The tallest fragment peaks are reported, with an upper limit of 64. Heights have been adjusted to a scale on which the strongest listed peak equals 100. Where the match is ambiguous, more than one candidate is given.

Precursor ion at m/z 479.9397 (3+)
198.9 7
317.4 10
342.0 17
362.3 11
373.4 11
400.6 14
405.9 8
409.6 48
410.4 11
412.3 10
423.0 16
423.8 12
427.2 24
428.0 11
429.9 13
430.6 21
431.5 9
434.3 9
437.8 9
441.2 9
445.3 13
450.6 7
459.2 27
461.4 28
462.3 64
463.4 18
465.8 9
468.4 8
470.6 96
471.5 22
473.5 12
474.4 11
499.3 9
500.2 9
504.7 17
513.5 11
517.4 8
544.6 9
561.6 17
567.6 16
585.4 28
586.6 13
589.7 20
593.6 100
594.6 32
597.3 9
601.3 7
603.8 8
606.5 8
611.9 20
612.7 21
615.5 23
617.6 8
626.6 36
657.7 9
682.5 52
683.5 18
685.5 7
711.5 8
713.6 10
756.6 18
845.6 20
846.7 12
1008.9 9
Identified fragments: 317.4 (y3 +GLK); 430.6 (y4 +I); 593.6 (y5 +Y); 756.6 (y6 +Y); 470.6 (b4); 585.4 (b5 +D); 682.5 (b6 +P); 342.0 (b6(2+)); 845.6 (b7 +Y); 561.6 (b9(2+) +YI); 471.5 (b4 isotope); 586.6 (b5 isotope); 594.6 (y5 isotope); 683.5 (b6 isotope); 846.7 (b7 isotope)
Candidate: KLLDDPYYIGLK (prob. 99%)
Modifications: none | Formula: C69H108N14O19 | Precursor mass error: +4.0 ppm | Matched intensity: 40% | Backbone bonds with an ion: 6 of 11 | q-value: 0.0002 | Residues whose order the peaks leave open: K1-D4, G10-K12

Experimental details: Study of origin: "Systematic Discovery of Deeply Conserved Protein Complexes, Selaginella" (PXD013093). The biological source of the sample is Selaginella moellendorffii. Recorded for this sample: run type: fraction series; material: green tissue; extract: native protein extract, size exclusion chromatography; fraction: SEC fraction 04. The peptides result from digestion with trypsin. MS instrument: Orbitrap Fusion Lumos. MS2 resolution: low (0.5 m/z tolerance).